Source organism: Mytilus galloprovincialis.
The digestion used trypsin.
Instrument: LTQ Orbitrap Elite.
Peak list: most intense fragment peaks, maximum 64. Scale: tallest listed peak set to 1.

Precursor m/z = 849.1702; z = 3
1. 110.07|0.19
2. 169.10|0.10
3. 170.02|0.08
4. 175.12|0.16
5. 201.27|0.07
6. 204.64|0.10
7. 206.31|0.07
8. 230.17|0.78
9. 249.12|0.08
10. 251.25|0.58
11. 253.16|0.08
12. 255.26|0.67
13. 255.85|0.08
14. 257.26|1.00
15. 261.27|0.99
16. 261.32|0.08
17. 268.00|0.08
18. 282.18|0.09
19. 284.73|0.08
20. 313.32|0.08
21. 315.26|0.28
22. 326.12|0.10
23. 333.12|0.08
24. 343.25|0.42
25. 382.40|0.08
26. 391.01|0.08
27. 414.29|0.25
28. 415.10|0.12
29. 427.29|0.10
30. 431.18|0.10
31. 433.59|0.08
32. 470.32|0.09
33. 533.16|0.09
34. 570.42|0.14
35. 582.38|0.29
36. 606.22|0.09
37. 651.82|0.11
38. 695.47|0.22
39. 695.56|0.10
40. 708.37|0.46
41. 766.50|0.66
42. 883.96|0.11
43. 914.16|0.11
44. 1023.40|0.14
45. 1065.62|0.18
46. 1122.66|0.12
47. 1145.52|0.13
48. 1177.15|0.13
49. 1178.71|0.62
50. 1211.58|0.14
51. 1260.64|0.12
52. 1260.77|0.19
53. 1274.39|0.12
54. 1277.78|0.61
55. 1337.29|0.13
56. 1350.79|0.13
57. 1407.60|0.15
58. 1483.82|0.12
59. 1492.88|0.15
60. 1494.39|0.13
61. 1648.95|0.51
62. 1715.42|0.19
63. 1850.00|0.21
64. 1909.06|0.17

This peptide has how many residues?
Peptide length = 20 residues.

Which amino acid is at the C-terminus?
It is arginine (R).

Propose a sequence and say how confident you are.
[TMT6plex]-IAPALAMGNTVVLK[TMT6plex]PATYTR
Confidence in the match: 0.99
Next best: none in contention

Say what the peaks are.
y1	175.12
intact tag	230.17
internal-PAL	282.18
a1	315.26
b1	343.25
b2	414.29
internal-VLK[TMT6plex]	570.42
b4	582.38
b5	695.47
y6	708.37
b6	766.50
y7	1065.62
y8	1178.71
y9-NH3	1260.77
y9	1277.78
y13	1648.95

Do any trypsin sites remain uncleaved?
Missed cleavages: none.

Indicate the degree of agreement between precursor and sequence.
The calculated m/z is 849.1695, so the error is +0.8 ppm.

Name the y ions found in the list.
y1, y6, y7, y8, y9 and y13.